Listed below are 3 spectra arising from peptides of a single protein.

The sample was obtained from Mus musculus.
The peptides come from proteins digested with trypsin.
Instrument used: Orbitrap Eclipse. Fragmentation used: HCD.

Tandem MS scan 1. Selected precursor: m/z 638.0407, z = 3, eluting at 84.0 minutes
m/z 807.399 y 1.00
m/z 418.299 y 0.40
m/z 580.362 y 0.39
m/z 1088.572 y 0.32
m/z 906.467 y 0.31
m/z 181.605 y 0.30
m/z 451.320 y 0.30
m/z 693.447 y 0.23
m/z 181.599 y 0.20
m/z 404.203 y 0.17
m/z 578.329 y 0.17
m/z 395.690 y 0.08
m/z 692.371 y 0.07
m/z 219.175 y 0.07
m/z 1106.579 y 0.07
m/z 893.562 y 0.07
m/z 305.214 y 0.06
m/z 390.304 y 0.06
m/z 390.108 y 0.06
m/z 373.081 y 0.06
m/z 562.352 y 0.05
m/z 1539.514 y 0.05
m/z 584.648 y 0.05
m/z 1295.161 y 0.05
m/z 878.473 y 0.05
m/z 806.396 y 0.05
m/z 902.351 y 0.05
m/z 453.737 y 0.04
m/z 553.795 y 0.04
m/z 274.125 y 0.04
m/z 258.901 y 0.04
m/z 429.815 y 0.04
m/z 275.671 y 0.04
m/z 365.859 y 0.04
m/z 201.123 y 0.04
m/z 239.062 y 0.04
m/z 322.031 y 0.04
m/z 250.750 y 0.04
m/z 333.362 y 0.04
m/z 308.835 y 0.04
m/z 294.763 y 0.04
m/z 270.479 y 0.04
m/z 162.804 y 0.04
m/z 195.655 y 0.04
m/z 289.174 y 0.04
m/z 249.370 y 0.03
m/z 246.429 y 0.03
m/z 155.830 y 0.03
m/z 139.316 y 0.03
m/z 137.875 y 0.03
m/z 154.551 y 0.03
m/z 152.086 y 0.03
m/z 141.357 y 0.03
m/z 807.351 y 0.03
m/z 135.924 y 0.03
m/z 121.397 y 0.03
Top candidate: (tmtpro)-IC(cam)NDVLSLLEK(tmtpro)
How sure: 0.99
Other contenders: none found
Peaks accounted for: 807.399 b4, 418.299 b1, 580.362 y2, 1088.572 b7-H2O, 906.467 b5, 451.320 y1, 693.447 y3, 578.329 b2, 692.371 b3, 1106.579 b7, 893.562 y5, 305.214 whole tag, 390.304 a1, 390.108 internal C(cam)ND, 562.352 y2-H2O, 878.473 a5, 201.123 internal LS

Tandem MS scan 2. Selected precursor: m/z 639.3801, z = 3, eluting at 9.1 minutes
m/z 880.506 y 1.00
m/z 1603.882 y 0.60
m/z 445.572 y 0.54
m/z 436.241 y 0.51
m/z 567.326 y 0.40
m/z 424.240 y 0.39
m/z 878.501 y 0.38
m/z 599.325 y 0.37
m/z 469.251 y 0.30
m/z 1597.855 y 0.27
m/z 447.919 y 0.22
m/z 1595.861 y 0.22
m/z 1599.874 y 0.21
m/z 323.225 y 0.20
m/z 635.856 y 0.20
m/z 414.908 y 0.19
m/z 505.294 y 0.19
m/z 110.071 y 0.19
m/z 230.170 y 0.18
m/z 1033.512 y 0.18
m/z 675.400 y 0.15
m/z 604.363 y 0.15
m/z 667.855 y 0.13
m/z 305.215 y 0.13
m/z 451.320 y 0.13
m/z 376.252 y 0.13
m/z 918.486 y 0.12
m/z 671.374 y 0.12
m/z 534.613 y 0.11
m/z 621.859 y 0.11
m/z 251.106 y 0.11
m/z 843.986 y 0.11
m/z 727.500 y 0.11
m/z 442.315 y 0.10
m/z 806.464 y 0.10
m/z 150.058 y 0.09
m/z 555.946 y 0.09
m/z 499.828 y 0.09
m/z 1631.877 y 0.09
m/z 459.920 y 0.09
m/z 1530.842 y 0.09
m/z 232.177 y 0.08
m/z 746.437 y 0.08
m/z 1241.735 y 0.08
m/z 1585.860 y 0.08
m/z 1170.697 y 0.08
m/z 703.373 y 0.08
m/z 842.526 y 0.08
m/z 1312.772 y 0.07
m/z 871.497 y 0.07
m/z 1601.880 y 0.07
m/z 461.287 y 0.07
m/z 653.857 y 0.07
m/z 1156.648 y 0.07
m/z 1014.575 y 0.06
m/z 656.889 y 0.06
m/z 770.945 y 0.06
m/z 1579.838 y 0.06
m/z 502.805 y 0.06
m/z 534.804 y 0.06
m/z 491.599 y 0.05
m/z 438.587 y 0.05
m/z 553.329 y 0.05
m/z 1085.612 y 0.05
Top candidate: (tmtpro)-AEVAAGDDK(tmtpro)K(tmtpro)
How sure: 0.99
Other contenders: none found
Peaks accounted for: 505.294 b2, 1033.512 b8, 675.400 b4, 604.363 b3, 305.215 whole tag, 451.320 y1, 376.252 b1, 918.486 b7, 442.315 y2^2, 499.828 y3^2, 746.437 b5, 1241.735 y6, 1170.697 y5, 1312.772 y7, 656.889 y7^2, 770.945 y9^2

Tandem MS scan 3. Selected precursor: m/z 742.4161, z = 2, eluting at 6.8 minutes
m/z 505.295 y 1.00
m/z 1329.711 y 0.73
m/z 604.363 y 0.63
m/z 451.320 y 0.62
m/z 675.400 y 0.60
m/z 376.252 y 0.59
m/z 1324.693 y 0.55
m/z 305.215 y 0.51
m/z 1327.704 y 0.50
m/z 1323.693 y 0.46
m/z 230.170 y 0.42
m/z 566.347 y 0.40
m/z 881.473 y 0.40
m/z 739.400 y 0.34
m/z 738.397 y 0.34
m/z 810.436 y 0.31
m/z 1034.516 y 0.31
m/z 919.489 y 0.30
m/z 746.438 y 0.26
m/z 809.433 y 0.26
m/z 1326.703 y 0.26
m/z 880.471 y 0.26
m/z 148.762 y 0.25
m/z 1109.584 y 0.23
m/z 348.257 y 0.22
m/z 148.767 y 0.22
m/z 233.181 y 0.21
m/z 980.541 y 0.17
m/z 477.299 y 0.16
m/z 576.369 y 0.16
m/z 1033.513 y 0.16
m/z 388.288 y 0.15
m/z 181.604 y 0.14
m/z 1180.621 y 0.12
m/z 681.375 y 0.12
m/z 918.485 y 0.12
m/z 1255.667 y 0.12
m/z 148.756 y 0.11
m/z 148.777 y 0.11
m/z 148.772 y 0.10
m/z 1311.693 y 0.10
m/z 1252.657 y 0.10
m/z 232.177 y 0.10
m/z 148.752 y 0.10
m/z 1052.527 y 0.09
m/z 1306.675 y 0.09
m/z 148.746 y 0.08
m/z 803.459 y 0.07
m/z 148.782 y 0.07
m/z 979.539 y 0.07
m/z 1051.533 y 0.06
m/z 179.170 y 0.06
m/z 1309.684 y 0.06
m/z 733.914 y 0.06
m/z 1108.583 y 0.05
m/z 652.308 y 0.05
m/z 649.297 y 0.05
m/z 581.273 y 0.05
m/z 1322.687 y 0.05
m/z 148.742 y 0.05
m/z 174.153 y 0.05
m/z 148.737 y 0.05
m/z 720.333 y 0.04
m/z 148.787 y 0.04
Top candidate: (tmtpro)-AEVAAGDDK(tmtpro)
How sure: 0.99
Other contenders: none found
Peaks accounted for: 505.295 b2, 604.363 b3, 451.320 y1, 675.400 b4, 376.252 b1, 305.215 whole tag, 566.347 y2, 738.397 y4, 746.438 b5, 809.433 y5, 880.471 y6, 348.257 a1, 477.299 a2, 576.369 a3, 1033.513 b8, 681.375 y3, 918.485 b7, 803.459 b6, 979.539 y7, 1108.583 y8

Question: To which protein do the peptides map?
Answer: 14-3-3 protein zeta/delta (Ywhaz, P63101).

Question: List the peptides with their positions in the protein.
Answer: ICNDVLSLLEK (93-103), AEVAAGDDK (130-138), AEVAAGDDKK (130-139).

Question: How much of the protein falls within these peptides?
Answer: Coverage: 21 of 245 residues, 9%.